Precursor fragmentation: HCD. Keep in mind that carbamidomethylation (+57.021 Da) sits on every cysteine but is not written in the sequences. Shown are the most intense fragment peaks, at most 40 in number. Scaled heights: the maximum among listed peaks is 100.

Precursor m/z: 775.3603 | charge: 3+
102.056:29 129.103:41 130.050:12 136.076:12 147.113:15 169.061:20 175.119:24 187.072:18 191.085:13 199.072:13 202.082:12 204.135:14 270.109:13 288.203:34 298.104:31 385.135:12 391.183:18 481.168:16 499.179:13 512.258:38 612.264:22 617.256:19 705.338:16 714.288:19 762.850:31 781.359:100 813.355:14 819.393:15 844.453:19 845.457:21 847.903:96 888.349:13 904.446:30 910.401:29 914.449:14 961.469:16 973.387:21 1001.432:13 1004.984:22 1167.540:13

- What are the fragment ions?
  {"781.359": "y7", "847.903": "y15^2", "512.258": "y4", "298.104": "b3-H2O", "762.850": "y13^2", "904.446": "y16^2", "910.401": "y8", "102.056": "a1", "612.264": "b6-H2O", "1004.984": "y18^2", "169.061": "b2-H2O", "187.072": "b2", "391.183": "y7^2", "705.338": "y12^2", "961.469": "y17^2", "819.393": "y14^2", "270.109": "PGD internal", "499.179": "b5-H2O", "1167.540": "y10", "202.082": "SN internal", "385.135": "b4-H2O"}

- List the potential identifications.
  EGESNLGLDLEEKEPGDHERA - confident, 99%

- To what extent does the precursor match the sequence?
  Taking 775.3594 as the calculated m/z, the error equals +1.1 ppm.

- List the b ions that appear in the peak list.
  b2.